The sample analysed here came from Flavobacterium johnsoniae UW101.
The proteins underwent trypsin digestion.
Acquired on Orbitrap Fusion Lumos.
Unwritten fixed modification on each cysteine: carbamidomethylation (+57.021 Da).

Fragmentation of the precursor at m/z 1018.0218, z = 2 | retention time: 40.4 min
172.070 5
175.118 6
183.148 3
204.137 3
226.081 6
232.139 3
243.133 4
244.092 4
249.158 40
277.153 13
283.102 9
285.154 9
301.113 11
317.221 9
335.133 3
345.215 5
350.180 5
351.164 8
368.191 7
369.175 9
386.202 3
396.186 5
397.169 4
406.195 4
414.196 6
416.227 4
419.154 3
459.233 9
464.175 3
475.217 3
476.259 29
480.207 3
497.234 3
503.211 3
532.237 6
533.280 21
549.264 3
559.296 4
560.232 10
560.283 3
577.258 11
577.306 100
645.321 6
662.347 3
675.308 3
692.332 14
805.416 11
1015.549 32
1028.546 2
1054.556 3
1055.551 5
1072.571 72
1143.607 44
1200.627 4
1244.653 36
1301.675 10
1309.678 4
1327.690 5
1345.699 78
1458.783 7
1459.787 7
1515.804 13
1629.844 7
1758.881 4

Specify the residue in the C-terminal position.
Arginine, R.

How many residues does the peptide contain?
Number of residues: 19.

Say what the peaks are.
175.118: y1, 232.139: y2, 476.259: y4, 577.306: y5, 692.332: y6, 805.416: y7, 1015.549: y9, 1072.571: y10, 1143.607: y11, 1244.653: y12, 1345.699: y13, 1458.783: y14, 1515.804: y15, 1629.844: y16, 1758.881: y17, 277.153: b2, 406.195: b3, 577.258: b5, 459.233: y4-17, 559.296: y5-18, 560.283: y5-17, 675.308: y6-17, 1054.556: y10-18, 1055.551: y10-17, 1327.690: y13-18, 503.211: b4-17, 560.232: b5-17, 249.158: a2, 549.264: a5, 172.070: int NG, 226.081: int EN-18, 243.133: int IE, 244.092: int EN, 283.102: int ENG-18, 285.154: int NGI, 301.113: int ENG, 386.202: int NGIT, 414.196: int IENG, 1459.787: y14 M+1

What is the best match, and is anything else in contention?
YIENGITTAGPIIDTPFGR (99%)

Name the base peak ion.
Assignment for m/z 577.306: y5, i.e. the last 5 residues (TPFGR), charge 1+.

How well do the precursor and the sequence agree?
By calculation the m/z is 1018.0284, which means an error of -6.5 ppm.

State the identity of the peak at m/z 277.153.
m/z 277.153 is assigned as b2, that is, the first 2 residues (YI), charge 1+.

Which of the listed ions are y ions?
y1, y2, y4, y5, y6, y7, y9, y10, y11, y12, y13, y14, y15, y16 and y17.